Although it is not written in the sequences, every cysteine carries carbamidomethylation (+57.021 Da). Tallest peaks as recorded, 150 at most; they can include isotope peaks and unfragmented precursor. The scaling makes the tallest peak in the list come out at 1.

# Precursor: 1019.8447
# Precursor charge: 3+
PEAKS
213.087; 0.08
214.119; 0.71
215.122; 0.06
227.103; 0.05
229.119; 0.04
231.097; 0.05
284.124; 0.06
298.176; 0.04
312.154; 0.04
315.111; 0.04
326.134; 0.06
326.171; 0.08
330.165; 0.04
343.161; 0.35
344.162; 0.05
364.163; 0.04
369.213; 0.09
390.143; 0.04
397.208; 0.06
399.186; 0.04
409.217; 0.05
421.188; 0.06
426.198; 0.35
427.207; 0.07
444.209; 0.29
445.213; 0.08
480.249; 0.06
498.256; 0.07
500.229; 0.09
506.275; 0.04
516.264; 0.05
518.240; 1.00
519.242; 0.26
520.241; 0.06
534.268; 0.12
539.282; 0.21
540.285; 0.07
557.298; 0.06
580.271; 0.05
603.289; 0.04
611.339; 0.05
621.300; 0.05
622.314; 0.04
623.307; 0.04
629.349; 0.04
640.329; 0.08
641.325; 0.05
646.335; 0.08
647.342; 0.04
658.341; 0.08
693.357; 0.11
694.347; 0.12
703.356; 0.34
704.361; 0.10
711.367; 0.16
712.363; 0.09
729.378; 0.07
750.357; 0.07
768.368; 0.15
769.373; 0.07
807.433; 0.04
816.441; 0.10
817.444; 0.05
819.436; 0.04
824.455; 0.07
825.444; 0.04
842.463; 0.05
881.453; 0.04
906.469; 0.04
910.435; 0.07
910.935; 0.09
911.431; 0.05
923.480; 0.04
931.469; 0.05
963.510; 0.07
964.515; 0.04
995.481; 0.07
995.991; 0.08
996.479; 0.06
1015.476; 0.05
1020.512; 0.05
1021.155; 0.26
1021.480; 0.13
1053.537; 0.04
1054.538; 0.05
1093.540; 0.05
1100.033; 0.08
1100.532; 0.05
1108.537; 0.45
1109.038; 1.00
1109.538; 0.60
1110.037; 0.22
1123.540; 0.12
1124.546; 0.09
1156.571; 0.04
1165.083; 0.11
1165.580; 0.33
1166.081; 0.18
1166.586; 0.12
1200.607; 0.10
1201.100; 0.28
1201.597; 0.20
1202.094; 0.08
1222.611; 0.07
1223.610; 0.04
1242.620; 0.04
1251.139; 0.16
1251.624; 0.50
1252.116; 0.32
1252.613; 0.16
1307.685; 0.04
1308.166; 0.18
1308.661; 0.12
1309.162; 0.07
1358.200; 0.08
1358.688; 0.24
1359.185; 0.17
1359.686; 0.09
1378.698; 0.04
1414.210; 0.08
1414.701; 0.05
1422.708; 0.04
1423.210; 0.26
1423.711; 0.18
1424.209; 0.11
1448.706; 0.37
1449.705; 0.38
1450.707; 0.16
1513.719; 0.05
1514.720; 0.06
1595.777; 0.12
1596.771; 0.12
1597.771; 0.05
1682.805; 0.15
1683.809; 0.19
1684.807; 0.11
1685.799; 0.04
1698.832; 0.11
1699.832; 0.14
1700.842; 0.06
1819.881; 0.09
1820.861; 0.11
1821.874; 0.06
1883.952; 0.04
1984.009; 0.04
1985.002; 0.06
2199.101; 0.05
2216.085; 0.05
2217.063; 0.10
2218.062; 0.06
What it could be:
  NVETLTALPEGLHSFPEVCFIGKPGCGK | confident, 99%
PTMs: only the fixed ones
Molecular formula: C136H213N35O41S2
Observed mass: 3056.512 Da
Order not fixed by the main ion series: N1-V2, P9-E10, G11-L12, P16-E17, C26-K28
Marked peaks:
- 518.240: y5
- 1109.038: y20++ iso1
- 214.119: b2
- 1109.538: y20++ iso2
- 1108.537: y20++
- 1449.705: y13 iso1
- 1448.706: y13
- 426.198: b4-H2O
- 343.161: b3
- 703.356: y7
- 444.209: b4
- 1201.100: y22++ iso1
- 519.242: y5 iso1
- 1358.688: b13-NH3
- 1110.037: y20++ iso3
- 539.282: b5-H2O
- 1201.597: y22++ iso2
- 1683.809: y15 iso1
- 711.367: b7-H2O
- 1450.707: y13 iso2
- 1682.805: y15
- 1123.540: y10
- 1596.771: y14 iso1
- 1595.777: y14
- 534.268: PEGLH internal
- 1165.083: y21++
- 1820.861: y16 iso1
- 1684.807: y15 iso2
- 2217.063: y20 iso1
- 1200.607: y22++
- 704.361: y7 iso1
- 816.441: y8
- 1819.881: y16
- 1124.546: y10 iso1
- 712.363: b7-H2O iso1
- 910.935: y16++ iso1
- 1359.686: b13-NH3 iso1
- 640.329: b6-H2O
- 646.335: y6
- 1202.094: y22++ iso3
- 1100.033: y20-NH3++
- 658.341: b6
- 445.213: b4 iso1
- 213.087: ET-H2O internal
- 326.171: PEV internal
- 1414.210: y26-NH3++
- 995.991: y18++ iso1
- 1358.200: y25++
- 963.510: y9
- 995.481: y18++
- 540.285: b5-H2O iso1
- 910.435: y16++
- 427.207: b4-H2O iso1
- 729.378: b7
- 1222.611: y11
- 824.455: b8-H2O
- 284.124: PEG internal
- 520.241: y5 iso2
- 326.134: b3-NH3
- 996.479: y18++ iso2
- 1821.874: y16 iso2
- 557.298: b5
- 2218.062: y20 iso2
- 421.188: y4
- 397.208: LPEG internal
- 215.122: b2 iso1
- 231.097: ET internal
- 2216.085: y20
- 621.300: PEGLHS internal
- 842.463: b8
- 911.431: y16++ iso2
- 1414.701: y26-NH3++ iso1
- 1597.771: y14 iso2
- 344.162: b3 iso1
- 817.444: y8 iso1
- 1100.532: y20-NH3++ iso1
- 227.103: PE internal
- 641.325: b6-H2O iso1
- 364.163: y3
- 825.444: b8-NH3
- 647.342: y6 iso1
- 1422.708: y26++
- 1242.620: y23-NH3++
- 964.515: y9 iso1
- 1685.799: y15 iso3
- 1223.610: y11 iso1
- 603.289: y11-NH3++
- 622.314: PEGLHS internal iso1
- 229.119: VE internal
- 315.111: PGC internal
- 1156.571: y21-NH3++
- 312.154: VET-H2O internal
- 330.165: VET internal

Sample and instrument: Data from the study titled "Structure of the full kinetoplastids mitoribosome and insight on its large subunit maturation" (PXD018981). Species in the dataset: Leishmania tarentolae and Trypanosoma cruzi cruzi. Proteins precipitated in cold ammonium acetate/methanol, digested with trypsin, analysed by nanoLC-MS/MS on a Q Exactive Plus with EASY-nanoLC 1000, label-free.